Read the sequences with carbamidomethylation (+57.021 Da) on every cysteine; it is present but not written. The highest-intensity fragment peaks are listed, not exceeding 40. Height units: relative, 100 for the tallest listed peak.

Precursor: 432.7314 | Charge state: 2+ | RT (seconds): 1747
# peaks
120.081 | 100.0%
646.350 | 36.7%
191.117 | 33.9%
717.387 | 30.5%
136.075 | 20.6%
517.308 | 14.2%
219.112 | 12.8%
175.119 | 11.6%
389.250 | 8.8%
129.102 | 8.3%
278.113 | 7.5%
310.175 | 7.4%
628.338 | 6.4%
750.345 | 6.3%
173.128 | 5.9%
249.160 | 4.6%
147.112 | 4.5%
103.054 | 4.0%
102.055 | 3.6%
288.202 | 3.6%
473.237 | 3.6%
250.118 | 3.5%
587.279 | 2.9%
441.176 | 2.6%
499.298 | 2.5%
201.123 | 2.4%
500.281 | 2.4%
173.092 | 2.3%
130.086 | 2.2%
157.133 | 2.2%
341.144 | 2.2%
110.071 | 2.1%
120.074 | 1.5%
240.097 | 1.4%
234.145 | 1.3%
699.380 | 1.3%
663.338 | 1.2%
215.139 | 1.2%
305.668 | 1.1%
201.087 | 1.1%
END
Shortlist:
#1 FAEQTLR, near certain
Modifications: none; Chemical formula: C38H61N11O12; Theoretical neutral mass: 863.4501 Da; Cleavages seen: 6 of 6; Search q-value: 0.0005; From protein: Plectin (PLEC, Q15149); Species: Homo sapiens; Order not fixed by the main ion series: none
Peaks accounted for:
Imm-E: 102.06
Imm-F: 120.08
int. AE-CO: 173.09
y1: 175.12
a2: 191.12
int. AE: 201.09
int. TL: 215.14
b2: 219.11
y2: 288.20
y3: 389.25
y4-H2O: 499.30
y4-NH3: 500.28
y4: 517.31
y5-H2O: 628.34
y5: 646.35
y6-H2O: 699.38
y6: 717.39

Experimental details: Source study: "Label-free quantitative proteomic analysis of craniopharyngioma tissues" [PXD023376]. Sample source (organism): Homo sapiens. Conditions of this sample: material: tumor tissue; clinical group: papillary craniopharyngioma. Proteins were proteolysed with trypsin. Instrument used: Q Exactive Plus. Fragmentation used: HCD.